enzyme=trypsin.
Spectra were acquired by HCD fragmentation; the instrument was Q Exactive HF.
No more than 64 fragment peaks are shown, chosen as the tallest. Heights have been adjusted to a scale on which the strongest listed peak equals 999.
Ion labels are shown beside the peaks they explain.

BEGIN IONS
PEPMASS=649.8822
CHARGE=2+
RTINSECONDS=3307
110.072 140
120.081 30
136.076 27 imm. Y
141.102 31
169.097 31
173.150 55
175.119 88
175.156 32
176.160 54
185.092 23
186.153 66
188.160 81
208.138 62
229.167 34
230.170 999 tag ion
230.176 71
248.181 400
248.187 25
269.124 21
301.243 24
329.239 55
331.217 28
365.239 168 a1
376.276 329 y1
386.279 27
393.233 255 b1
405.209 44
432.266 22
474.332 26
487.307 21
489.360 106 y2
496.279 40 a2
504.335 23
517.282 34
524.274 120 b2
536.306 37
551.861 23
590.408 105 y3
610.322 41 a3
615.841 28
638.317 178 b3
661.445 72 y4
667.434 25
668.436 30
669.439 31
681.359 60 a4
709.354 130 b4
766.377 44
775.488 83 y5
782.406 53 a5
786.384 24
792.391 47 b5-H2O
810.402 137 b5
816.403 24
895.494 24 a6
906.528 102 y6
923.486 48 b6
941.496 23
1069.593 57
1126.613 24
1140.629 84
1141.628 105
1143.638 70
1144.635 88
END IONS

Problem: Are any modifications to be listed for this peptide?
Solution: Yep: a TMT 6/10/11-plex tag on the N-terminus and a TMT 6/10/11-plex tag on K7.

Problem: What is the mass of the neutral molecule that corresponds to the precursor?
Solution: 1297.750 Da. Working: subtract the proton mass 1.00728 from the m/z, then multiply by 2.

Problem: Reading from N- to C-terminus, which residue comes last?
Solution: Lysine, symbol K.

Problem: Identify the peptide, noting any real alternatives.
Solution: (tmt)-YMNATLK(tmt)
Match probability: 99%

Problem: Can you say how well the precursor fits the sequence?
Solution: theoretical_mz=649.8808; error=+2.2 ppm.

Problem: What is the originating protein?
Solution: BAR/IMD domain-containing adapter protein 2-like 1 (BAIAP2L1, Q9UHR4), residues 114 to 120.